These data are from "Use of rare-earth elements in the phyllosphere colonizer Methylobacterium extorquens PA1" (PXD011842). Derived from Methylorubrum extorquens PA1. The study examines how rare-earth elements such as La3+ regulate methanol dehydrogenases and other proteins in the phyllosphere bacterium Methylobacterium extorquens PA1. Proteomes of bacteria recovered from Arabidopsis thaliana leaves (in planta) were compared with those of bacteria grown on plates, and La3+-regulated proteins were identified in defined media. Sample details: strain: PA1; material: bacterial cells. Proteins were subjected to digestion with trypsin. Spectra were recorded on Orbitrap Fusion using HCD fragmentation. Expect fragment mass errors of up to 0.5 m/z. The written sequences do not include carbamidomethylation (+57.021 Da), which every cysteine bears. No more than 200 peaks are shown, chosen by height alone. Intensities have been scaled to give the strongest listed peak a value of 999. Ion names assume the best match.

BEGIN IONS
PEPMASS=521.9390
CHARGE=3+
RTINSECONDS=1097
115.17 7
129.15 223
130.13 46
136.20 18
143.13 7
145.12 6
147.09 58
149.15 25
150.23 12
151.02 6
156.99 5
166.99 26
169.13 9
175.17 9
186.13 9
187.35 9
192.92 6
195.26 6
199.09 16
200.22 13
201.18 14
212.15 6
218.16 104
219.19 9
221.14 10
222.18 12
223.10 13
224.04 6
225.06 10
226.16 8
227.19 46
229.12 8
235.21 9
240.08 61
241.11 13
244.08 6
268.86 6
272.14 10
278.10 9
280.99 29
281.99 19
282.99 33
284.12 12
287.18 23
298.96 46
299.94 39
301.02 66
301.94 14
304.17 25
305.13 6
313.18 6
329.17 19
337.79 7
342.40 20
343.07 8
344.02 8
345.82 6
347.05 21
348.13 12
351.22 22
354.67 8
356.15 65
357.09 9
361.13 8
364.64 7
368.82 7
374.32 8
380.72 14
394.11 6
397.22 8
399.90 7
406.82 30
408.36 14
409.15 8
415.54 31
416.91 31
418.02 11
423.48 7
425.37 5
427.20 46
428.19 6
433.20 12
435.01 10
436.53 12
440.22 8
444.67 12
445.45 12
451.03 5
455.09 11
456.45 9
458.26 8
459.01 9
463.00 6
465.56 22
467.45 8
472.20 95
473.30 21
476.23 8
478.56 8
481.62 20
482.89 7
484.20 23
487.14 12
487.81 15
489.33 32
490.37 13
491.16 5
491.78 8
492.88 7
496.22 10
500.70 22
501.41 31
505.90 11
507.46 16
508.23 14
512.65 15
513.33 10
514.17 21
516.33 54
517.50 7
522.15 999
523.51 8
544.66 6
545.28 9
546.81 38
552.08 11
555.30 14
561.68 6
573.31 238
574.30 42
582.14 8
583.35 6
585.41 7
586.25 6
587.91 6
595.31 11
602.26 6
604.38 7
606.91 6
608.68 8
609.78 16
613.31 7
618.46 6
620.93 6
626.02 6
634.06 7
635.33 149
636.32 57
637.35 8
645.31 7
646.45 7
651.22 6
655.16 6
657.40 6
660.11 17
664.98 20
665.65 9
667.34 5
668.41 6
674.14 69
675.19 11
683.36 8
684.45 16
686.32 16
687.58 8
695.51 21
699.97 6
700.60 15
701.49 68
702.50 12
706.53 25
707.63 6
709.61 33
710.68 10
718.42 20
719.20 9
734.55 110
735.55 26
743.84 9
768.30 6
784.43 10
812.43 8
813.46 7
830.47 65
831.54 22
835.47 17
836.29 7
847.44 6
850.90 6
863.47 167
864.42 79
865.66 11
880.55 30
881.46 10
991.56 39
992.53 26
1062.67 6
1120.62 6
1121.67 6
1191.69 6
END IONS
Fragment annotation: 136.20 imm(Y), 147.09 y1, 218.16 y2, 287.18 y5++, 342.40 y6-H2O++, 351.22 y6++, 465.56 y8++, 472.20 b4, 473.30 b4 M+1, 476.23 y4, 546.81 y9++, 573.31 y5, 574.30 y5 M+1, 635.33 b5, 636.32 b5 M+1, 664.98 b11-H2O++, 674.14 b11++, 701.49 y6, 702.50 y6 M+1, 709.61 b12++, 734.55 b6, 735.55 b6 M+1, 830.47 y7, 831.54 y7 M+1, 863.47 b7, 864.42 b7 M+1, 991.56 b8, 992.53 b8 M+1
Assignment: VRTDYVEKPEEAK, very high
Modifications: none
Chemical formula: C68H110N18O24
Precursor error: +0.7 ppm
Intensity explained: 32%
Backbone bonds with an ion: 8 of 12
From protein: Peptidase S41 (BK022_26465, A0A1S1NZK6)
Taxon: Methylorubrum extorquens
Residues the ladder does not order: V1-D4